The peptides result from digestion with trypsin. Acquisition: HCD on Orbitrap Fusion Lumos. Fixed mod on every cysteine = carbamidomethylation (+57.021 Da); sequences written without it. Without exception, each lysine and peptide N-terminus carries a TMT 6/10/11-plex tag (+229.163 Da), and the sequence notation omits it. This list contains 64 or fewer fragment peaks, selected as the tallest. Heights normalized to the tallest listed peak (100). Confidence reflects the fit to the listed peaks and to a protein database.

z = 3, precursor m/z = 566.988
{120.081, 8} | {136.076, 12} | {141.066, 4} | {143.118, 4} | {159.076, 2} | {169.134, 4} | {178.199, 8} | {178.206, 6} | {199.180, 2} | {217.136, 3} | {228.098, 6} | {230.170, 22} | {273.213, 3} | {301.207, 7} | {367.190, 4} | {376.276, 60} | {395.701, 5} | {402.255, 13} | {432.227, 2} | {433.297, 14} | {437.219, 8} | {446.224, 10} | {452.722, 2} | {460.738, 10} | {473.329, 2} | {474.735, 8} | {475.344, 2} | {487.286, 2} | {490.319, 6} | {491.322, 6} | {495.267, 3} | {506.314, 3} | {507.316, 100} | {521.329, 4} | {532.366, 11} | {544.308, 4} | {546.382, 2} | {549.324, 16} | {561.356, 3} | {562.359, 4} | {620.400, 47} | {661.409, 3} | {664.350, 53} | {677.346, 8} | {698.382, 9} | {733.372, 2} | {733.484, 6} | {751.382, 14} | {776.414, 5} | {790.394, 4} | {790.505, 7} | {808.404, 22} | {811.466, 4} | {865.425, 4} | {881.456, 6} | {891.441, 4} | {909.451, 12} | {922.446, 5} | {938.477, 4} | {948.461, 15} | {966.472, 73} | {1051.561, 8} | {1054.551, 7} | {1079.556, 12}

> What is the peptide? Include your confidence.
#1 ATFDSGTGLLMK (0.99)

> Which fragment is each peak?
120.081 -> Imm-F, 141.066 -> int(GT-H2O), 159.076 -> int(GT), 230.170 -> intact tag, 273.213 -> a1+, 301.207 -> b1+, 376.276 -> y1+, 402.255 -> b2+, 507.316 -> y2+, 521.329 -> a3+, 549.324 -> b3+, 620.400 -> y3+, 664.350 -> b4+, 733.372 -> b5-H2O+, 733.484 -> y4+, 751.382 -> b5+, 790.394 -> b6-H2O+, 790.505 -> y5+, 808.404 -> b6+, 881.456 -> a7+, 891.441 -> b7-H2O+, 909.451 -> b7+, 938.477 -> a8+, 948.461 -> b8-H2O+, 966.472 -> b8+, 1051.561 -> a9+, 1079.556 -> b9+
Looks chimeric with: AWGPGLEGGIVGK (3+, m/z 567.00): 433.297 -> y2+, 487.286 -> b2+, 532.366 -> y3+, 544.308 -> b3+, 698.382 -> b5+, 811.466 -> b6+, 1054.551 -> b9+